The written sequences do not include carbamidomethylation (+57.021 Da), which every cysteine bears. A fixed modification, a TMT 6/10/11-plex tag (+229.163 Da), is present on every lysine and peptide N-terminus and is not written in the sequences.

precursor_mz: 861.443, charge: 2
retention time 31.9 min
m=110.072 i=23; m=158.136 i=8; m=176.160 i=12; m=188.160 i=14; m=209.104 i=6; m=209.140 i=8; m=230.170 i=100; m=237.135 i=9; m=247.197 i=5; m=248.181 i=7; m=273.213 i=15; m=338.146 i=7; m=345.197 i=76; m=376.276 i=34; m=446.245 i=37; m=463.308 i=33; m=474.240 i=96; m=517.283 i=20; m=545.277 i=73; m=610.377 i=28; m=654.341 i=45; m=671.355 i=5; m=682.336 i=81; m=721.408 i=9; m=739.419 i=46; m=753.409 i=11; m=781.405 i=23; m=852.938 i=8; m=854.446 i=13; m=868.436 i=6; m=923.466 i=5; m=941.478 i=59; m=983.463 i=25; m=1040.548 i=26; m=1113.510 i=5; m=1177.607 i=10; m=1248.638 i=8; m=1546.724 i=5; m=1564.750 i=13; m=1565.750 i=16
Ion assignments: y1 +K at 376.276, y2 +S at 463.308, y3 +F at 610.377, y4 +E at 739.419, y5 +D at 854.446, y6 +S at 941.478, y7 +V at 1040.548, y8 +H at 1177.607, y9 +A at 1248.638, b1 +D at 345.197, b2 +E at 474.240, b3 +A at 545.277, b4 +H at 682.336, b5 +V at 781.405, b6 +S at 868.436, b7 +D at 983.463, y4-H2O at 721.408, y6-H2O at 923.466, a2 at 446.245, a3 at 517.283, a4 at 654.341, a5 at 753.409, int AH at 209.104, int HV-CO at 209.140, int HV at 237.135, int EAH at 338.146, imm. H at 110.072, cleaved tag at 230.170
Candidates, best first:
  DEAHVSDEFSK, probability 99%
Modifications: only the fixed ones | Elemental formula: C69[13C]8H118N16[15N]2O26 | Share of listed intensity explained: 89% | Backbone bonds with an ion: 10 of 10 | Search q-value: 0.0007 | Source protein: Reticulon-4 (Rtn4, Q99P72) | Position in protein: 900-910 | Neutral mass: 1720.871 Da | Residues the ladder does not order: none

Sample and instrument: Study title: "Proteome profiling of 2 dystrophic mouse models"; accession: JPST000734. The sample was obtained from Mus musculus. Sample conditions: strain: C57BL/6 background; material: tibialis anterior muscle; health: mixed: healthy and Duchenne muscular dystrophy models; time: 16 weeks of age; multiplexed genotypes: wild type, mdx, mdx52 (3 mice each); fraction: IEF fraction 29. The proteins were cleaved with trypsin. Peptides were fragmented with HCD and the spectra were recorded on Q Exactive.